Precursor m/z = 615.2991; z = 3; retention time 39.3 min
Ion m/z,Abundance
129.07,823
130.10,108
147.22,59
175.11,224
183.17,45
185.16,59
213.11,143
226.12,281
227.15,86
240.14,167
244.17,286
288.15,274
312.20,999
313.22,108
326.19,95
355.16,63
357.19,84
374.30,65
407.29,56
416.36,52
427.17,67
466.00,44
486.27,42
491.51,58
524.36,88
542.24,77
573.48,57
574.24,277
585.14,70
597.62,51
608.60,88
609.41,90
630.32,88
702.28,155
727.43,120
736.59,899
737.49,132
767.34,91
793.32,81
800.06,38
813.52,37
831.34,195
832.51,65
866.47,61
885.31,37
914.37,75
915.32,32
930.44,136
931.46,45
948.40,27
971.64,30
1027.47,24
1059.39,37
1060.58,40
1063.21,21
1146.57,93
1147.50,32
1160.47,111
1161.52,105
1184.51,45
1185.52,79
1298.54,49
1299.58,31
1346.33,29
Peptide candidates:
1) [+42.0106]-SDKPDLSEVEKFDHR, probability 0.99
Mods: acetylation on the N-terminus; Monoisotopic mass: 1842.8748 Da; Backbone bonds with an ion: 11 of 14; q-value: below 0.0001; Measured neutral mass: 1842.875 Da; Order taken from the database: S1-K3, P4-D5
Ions assigned: y1 = 175.11 | y2 = 312.20 | b3-H2O = 355.16 | y6^2+ = 416.36 | y3 = 427.17 | y7^2+ = 466.00 | y4 = 574.24 | b5 = 585.14 | precursor-H2O^3+ = 609.41 | y10^2+ = 630.32 | y5 = 702.28 | y12-H2O^2+ = 727.43 | y12^2+ = 736.59 | b7-H2O or b13^2+ = 767.34 | y6 = 831.34 | y6 iso1 = 832.51 | b8 = 914.37 | b8 iso1 = 915.32 | y7 = 930.44 | y7 iso1 = 931.46 | y8 = 1059.39 | y9 = 1146.57 | y9 iso1 = 1147.50

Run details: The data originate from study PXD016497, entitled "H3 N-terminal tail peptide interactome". Sample source (organism): Xenopus laevis. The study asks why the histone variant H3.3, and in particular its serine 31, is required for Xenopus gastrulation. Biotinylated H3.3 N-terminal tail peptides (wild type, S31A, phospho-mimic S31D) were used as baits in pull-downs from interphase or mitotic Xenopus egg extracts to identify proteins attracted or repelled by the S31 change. Experimental condition: material: egg extract; extract: biotinylated H3.3 N-terminal tail peptide pull-down, streptavidin beads. The digesting enzyme was trypsin. Precursors were fragmented using HCD; instrument: Orbitrap Fusion. Low-resolution MS/MS; allow 0.5 m/z on fragment masses.